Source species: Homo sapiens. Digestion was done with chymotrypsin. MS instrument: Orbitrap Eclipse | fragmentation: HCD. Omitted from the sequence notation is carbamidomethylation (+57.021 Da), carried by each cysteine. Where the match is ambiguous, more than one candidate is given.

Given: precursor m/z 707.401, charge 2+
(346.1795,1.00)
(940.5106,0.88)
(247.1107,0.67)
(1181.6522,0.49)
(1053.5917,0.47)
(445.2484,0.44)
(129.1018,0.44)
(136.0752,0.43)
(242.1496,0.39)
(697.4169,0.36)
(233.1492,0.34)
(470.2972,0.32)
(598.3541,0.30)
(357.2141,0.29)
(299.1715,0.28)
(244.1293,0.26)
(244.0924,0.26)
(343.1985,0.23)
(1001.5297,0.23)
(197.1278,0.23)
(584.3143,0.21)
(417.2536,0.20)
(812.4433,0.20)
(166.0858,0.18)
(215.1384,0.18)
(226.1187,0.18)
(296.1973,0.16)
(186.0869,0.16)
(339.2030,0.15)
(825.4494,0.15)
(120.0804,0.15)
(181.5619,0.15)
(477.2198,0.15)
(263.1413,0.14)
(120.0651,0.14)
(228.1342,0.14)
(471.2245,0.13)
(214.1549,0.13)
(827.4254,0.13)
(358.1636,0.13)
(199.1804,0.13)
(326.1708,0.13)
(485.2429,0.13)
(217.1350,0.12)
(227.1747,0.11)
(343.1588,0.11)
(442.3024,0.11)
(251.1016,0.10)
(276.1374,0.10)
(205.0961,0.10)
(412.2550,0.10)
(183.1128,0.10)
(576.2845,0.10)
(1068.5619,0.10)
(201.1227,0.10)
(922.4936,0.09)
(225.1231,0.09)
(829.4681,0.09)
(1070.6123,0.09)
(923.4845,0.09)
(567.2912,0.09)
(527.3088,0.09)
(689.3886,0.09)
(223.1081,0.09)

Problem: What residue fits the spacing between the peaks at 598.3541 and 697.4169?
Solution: The residue mass of valine (V) is 99.0684, which matches the gap of 99.0628.

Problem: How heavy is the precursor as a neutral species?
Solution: 1412.787 Da, where the mass equals 2 times (m/z − 1.00728).

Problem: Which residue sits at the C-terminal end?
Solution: It is threonine (T).

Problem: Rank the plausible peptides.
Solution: DKIIGAVDQIQLT
Est. probability: 99%

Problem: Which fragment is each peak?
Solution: b(9) at 940.51, b(11) at 1181.65, b(10) at 1053.59, internal IGA at 242.15, b(7) at 697.42, y(2) at 233.15, b(4) at 470.30, b(6) at 598.35, b(3) at 357.21, b(2) at 244.13, y(3)-H2O at 343.20, b(8) at 812.44, y(2)-H2O at 215.14, b(2)-H2O at 226.12, b(3)-H2O at 339.20, y(1) at 120.07, internal GAV at 228.13, internal VDQ at 343.16, a(4) at 442.30, b(9)-H2O at 922.49, b(9)-NH3 at 923.48

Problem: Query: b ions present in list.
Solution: b2, b3, b4, b6, b7, b8, b9, b10 and b11.

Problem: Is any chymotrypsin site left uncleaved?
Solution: Yes, 1; the enzyme did not cut after L12.

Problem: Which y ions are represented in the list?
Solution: y1 and y2.

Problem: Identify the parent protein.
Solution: Caveolae-associated protein 1 (CAVIN1, Q6NZI2), residues 59 to 71.